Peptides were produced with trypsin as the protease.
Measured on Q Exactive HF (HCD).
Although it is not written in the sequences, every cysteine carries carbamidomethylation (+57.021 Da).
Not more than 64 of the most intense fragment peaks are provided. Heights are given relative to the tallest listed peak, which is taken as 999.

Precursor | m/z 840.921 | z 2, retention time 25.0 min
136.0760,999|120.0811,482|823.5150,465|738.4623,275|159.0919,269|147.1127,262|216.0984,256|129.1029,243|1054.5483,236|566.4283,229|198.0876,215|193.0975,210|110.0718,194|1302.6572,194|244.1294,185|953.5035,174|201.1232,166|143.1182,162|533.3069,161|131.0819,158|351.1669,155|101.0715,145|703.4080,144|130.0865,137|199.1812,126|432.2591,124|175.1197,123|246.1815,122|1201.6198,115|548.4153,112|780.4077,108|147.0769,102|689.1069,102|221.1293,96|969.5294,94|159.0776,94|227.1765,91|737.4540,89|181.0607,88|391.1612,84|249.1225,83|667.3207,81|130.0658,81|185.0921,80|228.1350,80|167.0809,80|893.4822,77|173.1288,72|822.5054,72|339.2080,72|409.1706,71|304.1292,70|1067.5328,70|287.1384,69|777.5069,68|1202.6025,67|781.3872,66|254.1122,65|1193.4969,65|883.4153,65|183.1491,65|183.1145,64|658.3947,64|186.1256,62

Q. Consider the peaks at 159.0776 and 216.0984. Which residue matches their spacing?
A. It works out to 57.0208, which fits glycine (G) (residue mass 57.0215).

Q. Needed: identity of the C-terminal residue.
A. Lysine, i.e. K.

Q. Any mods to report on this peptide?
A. No reportable modification.

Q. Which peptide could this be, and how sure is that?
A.
1. ASGYTFTSYGITWVK (strong, 90%)

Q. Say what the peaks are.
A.
120.08: immonium F
129.10: y1-H2O
130.09: y1-NH3
131.08: a2
136.08: immonium Y
147.11: y1
159.08: b2
159.09: immonium W
198.09: b3-H2O
216.10: b3
221.13: internal-TF-CO
246.18: y2
249.12: internal-TF
409.17: internal-SGYT
432.26: y3
533.31: y4
703.41: y6
953.50: y8
1054.55: y9
1201.62: y10
1302.66: y11